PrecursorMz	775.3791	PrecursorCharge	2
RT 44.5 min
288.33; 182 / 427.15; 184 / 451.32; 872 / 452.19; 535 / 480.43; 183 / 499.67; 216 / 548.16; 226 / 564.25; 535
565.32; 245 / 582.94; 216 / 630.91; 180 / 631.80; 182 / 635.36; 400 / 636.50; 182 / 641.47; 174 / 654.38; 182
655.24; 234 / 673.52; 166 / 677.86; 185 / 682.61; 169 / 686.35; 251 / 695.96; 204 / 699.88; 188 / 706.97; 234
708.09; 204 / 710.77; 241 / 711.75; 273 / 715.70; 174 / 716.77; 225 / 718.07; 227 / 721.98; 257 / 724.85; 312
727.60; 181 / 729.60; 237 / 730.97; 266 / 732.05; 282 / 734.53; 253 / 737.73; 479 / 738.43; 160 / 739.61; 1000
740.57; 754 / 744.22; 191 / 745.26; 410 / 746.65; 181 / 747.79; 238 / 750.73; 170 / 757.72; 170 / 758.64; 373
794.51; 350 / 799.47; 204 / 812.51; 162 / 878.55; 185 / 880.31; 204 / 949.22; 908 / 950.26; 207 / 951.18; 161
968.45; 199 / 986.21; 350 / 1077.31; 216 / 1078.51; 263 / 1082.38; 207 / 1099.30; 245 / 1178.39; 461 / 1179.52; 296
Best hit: GGADATQADQAIYLR
Conf.: 0.99
Competing matches: none close
Modifications: none | Formula: C65H104N20O24 | Matched intensity: 30% | Cleavages seen: 6 of 14 | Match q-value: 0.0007 | Protein's organism: Pseudomonas putida | Order not fixed by the main ion series: G1-A5, A8-Q10, Y13-R15
Assigned peaks:
- y3, 451.32
- y4, 564.25
- y5, 635.36
- y8, 949.22
- y9, 1077.31
- y10, 1178.39
- b11, 986.21
- b12, 1099.30
- y6-H2O, 745.26
- b12-NH3, 1082.38
- y4+i, 565.32
- y5+i, 636.50
- y8+i, 950.26
- y10+i, 1179.52

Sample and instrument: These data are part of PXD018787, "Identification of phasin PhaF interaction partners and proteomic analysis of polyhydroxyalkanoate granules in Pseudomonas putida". Derived from Pseudomonas putida KT2440. Recorded for this sample: strain: KT2440; material: PHA granules; medium: M63 nitrogen-limited minimal medium with 15 mM sodium octanoate; time: 24 hours; extract: glycerol gradient granule isolation. Proteins were proteolysed with trypsin. MS/MS on LTQ Orbitrap Velos, fragmentation by CID. Fragments were measured at unit resolution, so match them within 0.5 m/z.